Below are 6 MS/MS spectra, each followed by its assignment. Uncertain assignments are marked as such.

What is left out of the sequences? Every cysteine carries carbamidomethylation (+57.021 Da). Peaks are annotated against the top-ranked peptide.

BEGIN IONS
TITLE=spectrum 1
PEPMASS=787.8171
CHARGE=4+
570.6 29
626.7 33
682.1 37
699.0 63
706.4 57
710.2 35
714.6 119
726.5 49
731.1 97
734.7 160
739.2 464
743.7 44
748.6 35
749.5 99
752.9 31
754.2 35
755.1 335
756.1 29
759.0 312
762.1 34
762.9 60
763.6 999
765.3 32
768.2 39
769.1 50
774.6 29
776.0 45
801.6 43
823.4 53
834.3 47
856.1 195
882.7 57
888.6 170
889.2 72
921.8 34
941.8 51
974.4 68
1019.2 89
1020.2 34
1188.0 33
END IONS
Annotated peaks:
  699.0 y13(2+)
  1188.0 b20(2+)
  755.1 b12(2+) or y14-NH3(2+)
Ranking:
1. LDS[Phospho]AVYKS[Phospho]DDS[Phospho]SDEGSLHIDTDTKPGR - long shot
2. LDS[Phospho]AVYKS[Phospho]DDSS[Phospho]DEGSLHIDTDTKPGR - long shot
3. LDS[Phospho]AVYKSDDS[Phospho]S[Phospho]DEGSLHIDTDTKPGR - long shot
4. LDSAVYKS[Phospho]DDS[Phospho]S[Phospho]DEGSLHIDTDTKPGR - long shot
The fragments leave the site open.

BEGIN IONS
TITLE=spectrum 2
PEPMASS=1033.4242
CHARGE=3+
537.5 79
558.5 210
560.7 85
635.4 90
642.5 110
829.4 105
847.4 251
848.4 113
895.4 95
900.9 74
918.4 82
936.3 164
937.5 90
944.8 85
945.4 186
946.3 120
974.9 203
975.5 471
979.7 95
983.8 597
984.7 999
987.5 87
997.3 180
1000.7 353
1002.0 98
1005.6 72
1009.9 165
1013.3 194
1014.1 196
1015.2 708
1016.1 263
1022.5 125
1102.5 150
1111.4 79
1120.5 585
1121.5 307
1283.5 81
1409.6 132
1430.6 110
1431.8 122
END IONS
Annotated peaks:
  558.5 y6
  936.3 y9
  1120.5 y11
  560.7 y11(2+)
  1283.5 y12
  642.5 y12(2+)
  1430.6 y13
  900.9 y17(2+)
  984.7 y18(2+)
  918.4 y9-H2O
  1022.5 y11-H3PO4
  975.5 y18-H2O(2+)
  1409.6 b26-H2O(2+)
  1102.5 y11-H2O or a10
  1000.7 p-H3PO4(3+)
  937.5 y9 isotope
  1121.5 y11 isotope
  1431.8 y13 isotope
Ranking:
1. TISIDENMEPS[Phospho]PTGDFYPSPNS[Phospho]PAAGSR as its M+1 isotope - toss-up
2. TIS[Phospho]IDENMEPSPTGDFYPSPNS[Phospho]PAAGSR as its M+1 isotope - long shot
3. T[Phospho]ISIDENMEPSPTGDFYPSPNS[Phospho]PAAGSR as its M+1 isotope - long shot
4. TISIDENMEPS[Phospho]PTGDFYPS[Phospho]PNSPAAGSR as its M+1 isotope - long shot
The fragments leave the site open.

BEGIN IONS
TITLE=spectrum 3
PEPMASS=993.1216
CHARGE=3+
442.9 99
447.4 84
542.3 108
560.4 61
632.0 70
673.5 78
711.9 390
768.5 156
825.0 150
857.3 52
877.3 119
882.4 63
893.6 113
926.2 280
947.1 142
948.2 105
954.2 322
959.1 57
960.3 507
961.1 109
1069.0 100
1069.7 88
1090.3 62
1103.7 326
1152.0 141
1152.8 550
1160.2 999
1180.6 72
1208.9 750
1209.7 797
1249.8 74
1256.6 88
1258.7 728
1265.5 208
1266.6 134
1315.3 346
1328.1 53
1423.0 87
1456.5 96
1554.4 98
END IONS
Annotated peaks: none made
Ranking: unidentified

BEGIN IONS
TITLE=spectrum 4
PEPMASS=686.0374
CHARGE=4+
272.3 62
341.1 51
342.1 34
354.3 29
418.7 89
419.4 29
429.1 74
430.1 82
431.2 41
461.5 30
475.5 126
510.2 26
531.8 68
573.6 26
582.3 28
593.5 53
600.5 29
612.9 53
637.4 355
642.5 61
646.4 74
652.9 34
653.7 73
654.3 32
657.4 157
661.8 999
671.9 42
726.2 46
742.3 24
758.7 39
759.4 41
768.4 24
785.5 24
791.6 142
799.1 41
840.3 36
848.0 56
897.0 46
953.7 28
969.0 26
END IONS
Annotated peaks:
  272.3 y2
  840.3 y13(2+)
  897.0 y14(2+)
  953.7 y15(2+)
  418.7 b8(2+)
  475.5 b9(2+)
  582.3 b11(2+)
  341.1 y3-H3PO4
  848.0 y14-H3PO4(2+)
  969.0 y16-H3PO4(2+)
  637.4 b12-H2O(2+)
  791.6 y13-H3PO4(2+) or b21-H3PO4(3+)
  661.8 p-H3PO4(4+)
Ranking:
1. ARVDHGAEIITQS[Phospho]PS[Phospho]RS[Phospho]SVAS[Phospho]PR - long shot
2. ARVDHGAEIITQS[Phospho]PS[Phospho]RSS[Phospho]VAS[Phospho]PR - long shot
3. ARVDHGAEIITQS[Phospho]PSRS[Phospho]S[Phospho]VAS[Phospho]PR - long shot
4. ARVDHGAEIITQS[Phospho]PS[Phospho]RS[Phospho]S[Phospho]VASPR - long shot
The fragments leave the site open.

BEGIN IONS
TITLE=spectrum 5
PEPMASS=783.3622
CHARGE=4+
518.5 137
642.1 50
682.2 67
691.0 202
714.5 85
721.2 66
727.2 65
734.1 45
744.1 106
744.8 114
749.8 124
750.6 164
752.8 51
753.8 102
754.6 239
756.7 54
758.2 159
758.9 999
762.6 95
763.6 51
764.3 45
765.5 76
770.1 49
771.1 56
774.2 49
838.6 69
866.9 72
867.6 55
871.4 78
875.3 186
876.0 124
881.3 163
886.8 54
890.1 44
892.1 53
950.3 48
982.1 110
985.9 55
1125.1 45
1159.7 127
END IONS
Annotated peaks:
  518.5 y4
  714.5 y6
  691.0 y12(2+)
  1125.1 b22(2+)
  642.1 y12-H3PO4(2+)
  1159.7 b23-H3PO4(2+)
  758.9 p-H3PO4(4+)
Ranking:
1. QSEQPVKPVGPVMDDAAPEDSAS[Phospho]PVSQQR as its M+1 isotope - likely

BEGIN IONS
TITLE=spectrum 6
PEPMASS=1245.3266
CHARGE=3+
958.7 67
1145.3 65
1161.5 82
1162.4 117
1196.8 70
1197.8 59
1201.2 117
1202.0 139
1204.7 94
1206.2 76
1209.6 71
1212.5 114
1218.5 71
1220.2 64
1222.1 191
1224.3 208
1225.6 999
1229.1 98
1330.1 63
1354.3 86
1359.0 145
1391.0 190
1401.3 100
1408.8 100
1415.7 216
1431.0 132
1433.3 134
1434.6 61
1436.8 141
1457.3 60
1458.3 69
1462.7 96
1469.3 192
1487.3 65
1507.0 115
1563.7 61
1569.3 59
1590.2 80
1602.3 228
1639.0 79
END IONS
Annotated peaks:
  1431.0 b27(2+)
  1145.3 b22-H3PO4(2+)
Ranking:
1. DYSTELSVTIAVGAS[Phospho]LLFLNVLAFAALYYRKDK as its M+2 isotope - long shot
2. DYSTELS[Phospho]VTIAVGASLLFLNVLAFAALYYRKDK as its M+2 isotope - long shot
3. DYS[Phospho]TELSVTIAVGASLLFLNVLAFAALYYRKDK as its M+2 isotope - long shot
4. GGLQKAFSTCSSHLTAISIFHGIILLLYCVPNSK as its M+1 isotope - long shot

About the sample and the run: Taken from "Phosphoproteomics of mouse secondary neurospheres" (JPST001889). In terms of species, the sample is from Mus musculus. The study asks whether chitinase-like protein 3 (CHIL3), secreted by endothelial colony-forming cells, acts as a niche factor for neural stem cells. Mouse secondary neurospheres were cultured with recombinant CHIL3 or with control medium plus FGF-2 and EGF for 3 or 7 days, and their phosphoproteomes were compared by label-free nanoLC-MS/MS. The peptides result from digestion with trypsin. Mass spectrometer: LTQ Orbitrap. MS2 resolution: low (0.5 m/z tolerance).